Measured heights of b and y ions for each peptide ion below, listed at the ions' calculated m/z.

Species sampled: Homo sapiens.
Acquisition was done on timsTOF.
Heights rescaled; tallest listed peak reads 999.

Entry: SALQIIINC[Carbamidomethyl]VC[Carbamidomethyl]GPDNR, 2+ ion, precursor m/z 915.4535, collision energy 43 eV
400.219 807 b4
501.242 384 y4
513.303 999 b5
558.263 655 y5
626.387 591 b6
718.294 392 y6
739.471 464 b7
817.362 312 y7
1013.545 176 b9
1091.436 536 y9
1204.520 200 y10
1317.604 424 y11

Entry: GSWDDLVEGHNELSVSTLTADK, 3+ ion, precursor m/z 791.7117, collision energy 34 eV
561.194 999 b5
648.356 863 y6
735.388 711 y7
773.346 575 b7
834.457 818 y8
906.971 802 y17++
921.489 818 y9
1021.997 984 y19++
1034.573 848 y10
1115.037 802 y20++
1158.553 394 y21++

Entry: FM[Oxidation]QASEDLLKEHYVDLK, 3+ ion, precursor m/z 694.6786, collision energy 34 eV
260.197 749 y2
295.111 341 b2
375.224 275 y3
423.170 443 b3
452.232 178 y7++
474.292 489 y4
494.207 637 b4
572.822 301 y9++
581.239 51 b5
629.364 372 y10++
637.356 194 y5
751.398 999 y12++
774.414 504 y6
794.914 377 y13++
804.872 306 b13++
825.308 336 b7
830.433 403 y14++
894.462 566 y15++
903.457 428 y7
911.919 642 b15++
938.392 331 b8
967.980 449 y16++
968.461 229 b16++
1031.552 224 y8
1051.476 270 b9
1144.636 530 y9
1372.747 199 y11

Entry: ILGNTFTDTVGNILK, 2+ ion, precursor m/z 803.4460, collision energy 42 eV
260.197 556 y2
544.345 999 y5
744.461 547 y7
859.488 504 y8
960.536 400 y9
1107.604 87 y10
1208.652 469 y11
1233.611 235 b12
1379.717 443 y13
1492.801 417 y14

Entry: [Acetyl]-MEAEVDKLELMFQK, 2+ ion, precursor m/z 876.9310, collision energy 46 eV
275.171 298 y2
303.101 384 b2
374.138 794 b3
422.240 364 y3
503.181 999 b4
553.280 668 y4
666.364 291 y5
717.276 390 b6
795.407 218 y6
845.371 265 b7
908.491 225 y7
958.455 556 b8
1036.586 357 y8
1151.613 159 y9
1200.582 199 b10
1250.681 172 y10
1478.691 218 b12

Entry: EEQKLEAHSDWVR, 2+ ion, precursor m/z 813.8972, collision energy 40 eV
460.267 330 y3
515.246 939 b4
628.330 939 b5
662.326 999 y5
757.373 430 b6
799.385 609 y6
870.422 959 y7
999.464 470 y8
1112.548 220 y9

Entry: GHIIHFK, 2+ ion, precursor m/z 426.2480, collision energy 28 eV
294.181 317 y2
308.172 979 b3
421.256 950 b4
544.324 188 y4
558.315 999 b5
657.408 326 y5

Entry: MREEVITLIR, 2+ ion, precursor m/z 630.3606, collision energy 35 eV
288.149 534 b2
417.191 456 b3
502.335 417 y4
546.234 572 b4
615.419 553 y5
645.302 485 b5
714.487 572 y6
758.387 427 b6
843.530 630 y7
859.434 999 b7
972.518 107 b8
972.572 349 y8
1085.602 514 b9

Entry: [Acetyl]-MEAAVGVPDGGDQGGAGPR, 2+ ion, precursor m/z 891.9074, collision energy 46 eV
303.101 519 b2
374.138 320 b3
445.175 999 b4
544.244 200 b5
601.265 783 b6
642.332 679 y7
814.380 871 y9
871.402 512 y10
986.429 456 y11
1083.481 400 y12
1182.550 96 y13
1239.571 488 y14

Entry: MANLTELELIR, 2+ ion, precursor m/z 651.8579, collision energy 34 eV
317.128 500 b3
530.330 767 y4
643.414 593 y5
873.504 999 y7
986.588 476 y8

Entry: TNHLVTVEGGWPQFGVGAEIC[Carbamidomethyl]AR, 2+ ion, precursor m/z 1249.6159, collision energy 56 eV
353.157 297 b3
406.187 999 y3
466.241 657 b4
565.309 81 b5
666.357 774 b6
719.350 396 y6
765.425 459 b7
776.372 513 y7
894.468 378 b8
932.462 792 y9
1194.590 315 b11
1304.642 450 y12

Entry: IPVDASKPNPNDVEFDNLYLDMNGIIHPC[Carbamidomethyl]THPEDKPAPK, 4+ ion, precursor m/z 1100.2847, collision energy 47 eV
412.255 810 y4
496.277 733 b5
540.350 278 y5
567.301 688 b11++
688.835 744 y12++
711.404 644 b7
812.404 999 b15++
869.918 721 b16++
881.473 599 y8
898.959 655 y16++
926.939 300 b17++
983.481 833 b18++
1019.552 278 b10
1065.013 843 b19++
1121.555 721 b20++
1179.068 588 b21++
1244.589 411 b22++
1476.733 500 b14

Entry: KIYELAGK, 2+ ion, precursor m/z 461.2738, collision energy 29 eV
204.134 209 y2
242.186 209 b2
275.171 384 y3
388.255 524 y4
405.250 75 b3
517.298 172 y5
534.292 175 b4
647.376 59 b5
680.361 999 y6
718.413 137 b6
775.435 234 b7
793.445 347 y7